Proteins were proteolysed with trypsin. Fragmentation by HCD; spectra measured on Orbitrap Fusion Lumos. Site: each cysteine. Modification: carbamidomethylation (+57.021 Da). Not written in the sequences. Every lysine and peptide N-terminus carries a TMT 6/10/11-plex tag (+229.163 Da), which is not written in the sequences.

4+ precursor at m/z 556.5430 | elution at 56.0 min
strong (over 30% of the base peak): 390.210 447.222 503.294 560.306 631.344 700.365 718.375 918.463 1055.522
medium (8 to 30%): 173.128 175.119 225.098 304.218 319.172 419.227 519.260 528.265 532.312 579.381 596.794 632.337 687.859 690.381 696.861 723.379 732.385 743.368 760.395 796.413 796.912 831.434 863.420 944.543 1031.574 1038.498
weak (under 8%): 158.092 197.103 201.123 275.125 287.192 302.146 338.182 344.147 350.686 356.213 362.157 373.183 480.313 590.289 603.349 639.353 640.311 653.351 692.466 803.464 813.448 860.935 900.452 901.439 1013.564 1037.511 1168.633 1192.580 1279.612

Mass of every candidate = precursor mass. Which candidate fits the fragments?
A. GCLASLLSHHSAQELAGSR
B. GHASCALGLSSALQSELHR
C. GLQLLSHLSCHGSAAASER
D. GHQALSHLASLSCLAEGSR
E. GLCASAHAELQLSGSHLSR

A, GCLASLLSHHSAQELAGSR. Ion types: b and y; matched: 28 for A, 3 for B, 2 for C, 7 for D and 7 for E.

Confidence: very high
Assignments:
y1-NH3 158.092
internal SL-CO 173.128
y1 175.119
internal SH-CO 197.103
internal SL 201.123
internal SH 225.098
internal HH 275.125
b1 287.192
y3-NH3 302.146
y3 319.172
internal LSH 338.182
internal SHH-H2O 344.147
internal SHH 362.157
y4-NH3 373.183
y4 390.210
a2 419.227
b2 447.222
y5 503.294
y10-H2O²⁺ 519.260
y10²⁺ 528.265
a3 532.312
b3 560.306
y11²⁺ 596.794
a4 603.349
b4 631.344
y6 632.337
y12²⁺ 640.311
b10²⁺ 653.351
b11-H2O²⁺ 687.859
a5 690.381
b11²⁺ 696.861
b5-H2O 700.365
b5 718.375
b12-H2O²⁺ 723.379
b12²⁺ 732.385
y7-NH3 743.368
y7 760.395
b13²⁺ 796.413
y15²⁺ 796.912
b6-H2O 813.448
y8 831.434
b14²⁺ 860.935
y9-H2O 900.452
y9-NH3 901.439
y9 918.463
b7 944.543
b8-H2O 1013.564
b8 1031.574
y10-H2O 1037.511
y10-NH3 1038.498
y10 1055.522
b9 1168.633
y11 1192.580
y12 1279.612